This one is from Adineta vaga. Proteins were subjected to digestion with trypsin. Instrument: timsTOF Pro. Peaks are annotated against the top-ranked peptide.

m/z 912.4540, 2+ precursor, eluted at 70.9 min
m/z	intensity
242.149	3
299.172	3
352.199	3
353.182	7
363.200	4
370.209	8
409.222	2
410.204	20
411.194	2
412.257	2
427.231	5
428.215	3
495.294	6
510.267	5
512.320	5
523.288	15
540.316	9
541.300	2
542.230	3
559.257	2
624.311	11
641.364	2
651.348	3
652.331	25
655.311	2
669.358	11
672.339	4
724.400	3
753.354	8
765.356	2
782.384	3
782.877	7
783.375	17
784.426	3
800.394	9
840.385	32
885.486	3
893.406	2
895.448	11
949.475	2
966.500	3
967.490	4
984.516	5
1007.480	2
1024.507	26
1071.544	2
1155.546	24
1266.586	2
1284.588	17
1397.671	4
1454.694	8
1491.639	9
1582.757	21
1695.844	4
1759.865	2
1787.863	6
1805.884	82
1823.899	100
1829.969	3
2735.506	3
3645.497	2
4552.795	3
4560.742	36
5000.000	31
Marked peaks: 242.149: b2, 299.172: internal IQG, 352.199: b3-18, 353.182: b3-17, 363.200: y3, 370.209: b3, 409.222: b4-18, 410.204: b4-17, 412.257: internal IQGL, 427.231: b4, 428.215: internal QGLE, 510.267: y4, 512.320: a5, 523.288: b5-17, 540.316: b5, 624.311: y5, 641.364: a6, 651.348: b6-18, 652.331: b6-17, 669.358: b6, 753.354: y6, 782.384: b7-18, 782.877: y14-18(2+), 783.375: b7-17, 800.394: b7, 840.385: y7, 893.406: y8-18, 966.500: b9-18, 967.490: b9-17, 984.516: b9, 1007.480: y9-17, 1024.507: y9, 1071.544: b10, 1155.546: y10, 1266.586: y11-18, 1284.588: y11, 1397.671: y12, 1454.694: y13, 1582.757: y14, 1695.844: y15, 1823.899: p
Best match: QIQGLEMIASENFTSR [0.99]
Molecular formula: C77H126N22O27S | Theoretical neutral mass: 1822.8883 Da | Cleavages seen: 12 of 15 | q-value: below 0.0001 | Protein: Serine hydroxymethyltransferase (EDS130_LOCUS23474, A0A814TU18) | Precursor neutral mass: 1822.893 Da | Order not fixed by the main ion series: I8-A9, T14-R16